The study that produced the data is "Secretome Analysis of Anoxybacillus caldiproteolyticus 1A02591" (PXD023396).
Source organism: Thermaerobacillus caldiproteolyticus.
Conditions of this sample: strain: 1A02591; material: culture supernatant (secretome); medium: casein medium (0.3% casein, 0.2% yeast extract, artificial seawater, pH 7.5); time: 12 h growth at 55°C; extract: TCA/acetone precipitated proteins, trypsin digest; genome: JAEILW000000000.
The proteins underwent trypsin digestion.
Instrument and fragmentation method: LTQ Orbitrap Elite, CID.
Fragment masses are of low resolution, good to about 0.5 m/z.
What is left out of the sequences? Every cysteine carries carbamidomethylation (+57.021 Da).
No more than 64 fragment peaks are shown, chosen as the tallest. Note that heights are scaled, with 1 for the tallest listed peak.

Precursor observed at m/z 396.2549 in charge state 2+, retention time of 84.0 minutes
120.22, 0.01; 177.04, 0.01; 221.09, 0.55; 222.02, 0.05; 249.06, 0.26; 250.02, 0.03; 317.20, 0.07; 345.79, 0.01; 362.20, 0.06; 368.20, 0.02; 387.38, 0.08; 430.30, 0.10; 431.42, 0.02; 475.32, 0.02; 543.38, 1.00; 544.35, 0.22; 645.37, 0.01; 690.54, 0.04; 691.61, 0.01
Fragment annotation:
| m/z | ion |
|---|---|
| 317.20 | y3 +GIK |
| 430.30 | y4 +L |
| 543.38 | y5 +L |
| 690.54 | y6 +F |
| 249.06 | b2 +TF |
| 362.20 | b3 +L |
| 475.32 | b4 +L |
| 645.37 | b6 +GI |
| 221.09 | a2 |
| 387.38 | precursor-H2O 2+ |
| 431.42 | y4 iso1 |
| 544.35 | y5 iso1 |
| 691.61 | y6 iso1 |
Putative peptide: TFLLGIK
Match confidence: high, 99%
Runners-up: none found
Modifications: none
Monoisotopic mass: 790.4953 Da
Precursor error: -0.0 ppm
Explained intensity: 95%
Bonds covered: 5 of 6
Measured neutral mass: 790.495 Da
Cleavage: one end was not made by the enzyme
Order taken from the database: G5-I6